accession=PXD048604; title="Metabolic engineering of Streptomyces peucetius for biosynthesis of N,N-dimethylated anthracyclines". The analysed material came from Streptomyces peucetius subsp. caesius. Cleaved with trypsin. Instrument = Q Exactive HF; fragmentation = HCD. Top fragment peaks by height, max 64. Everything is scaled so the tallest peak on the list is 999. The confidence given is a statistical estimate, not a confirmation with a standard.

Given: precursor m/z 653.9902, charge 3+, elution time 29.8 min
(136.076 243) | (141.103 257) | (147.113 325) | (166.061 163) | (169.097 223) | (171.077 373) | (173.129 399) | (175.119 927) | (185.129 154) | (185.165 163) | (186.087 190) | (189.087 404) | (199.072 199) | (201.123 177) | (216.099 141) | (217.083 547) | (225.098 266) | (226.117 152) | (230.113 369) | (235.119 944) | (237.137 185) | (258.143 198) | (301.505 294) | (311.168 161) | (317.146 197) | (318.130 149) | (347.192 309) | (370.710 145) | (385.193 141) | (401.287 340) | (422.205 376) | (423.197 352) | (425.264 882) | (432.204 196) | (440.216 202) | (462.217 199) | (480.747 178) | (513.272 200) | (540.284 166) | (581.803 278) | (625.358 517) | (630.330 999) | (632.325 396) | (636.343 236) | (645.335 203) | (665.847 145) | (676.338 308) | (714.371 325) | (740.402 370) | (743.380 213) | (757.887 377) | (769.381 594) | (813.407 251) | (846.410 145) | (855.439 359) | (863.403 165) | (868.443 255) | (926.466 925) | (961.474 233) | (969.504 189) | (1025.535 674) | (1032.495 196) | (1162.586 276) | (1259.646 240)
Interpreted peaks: 175.119 [y1+]; 401.287 [y3+]; 740.402 [y6+]; 370.710 [y6++]; 855.439 [y7+]; 926.466 [y8+]; 1025.535 [y9+]; 513.272 [y9++]; 1162.586 [y10+]; 581.803 [y10++]; 1259.646 [y11+]; 630.330 [y11++]; 665.847 [y12++]; 714.371 [y13++]; 757.887 [y14++]; 217.083 [b2+]; 318.130 [b3+]; 636.343 [y5-NH3+]; 813.407 [y15-NH3++]; 199.072 [b2-H2O+]; 189.087 [a2+]; 141.103 [internal PA-CO]; 169.097 [internal PA]; 216.099 [internal QS]; 225.098 [internal SH]; 230.113 [internal TQ]; 235.119 [internal PH]; 237.137 [internal HV]; 317.146 [internal TQS]; 423.197 [internal HVAD]
Proposed sequence: TDTQSPAPHVADSHDLIR
Assignment confidence: high, 99%
PTMs: none | Theoretical neutral mass: 1958.9446 Da | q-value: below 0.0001 | Observed mass: 1958.949 Da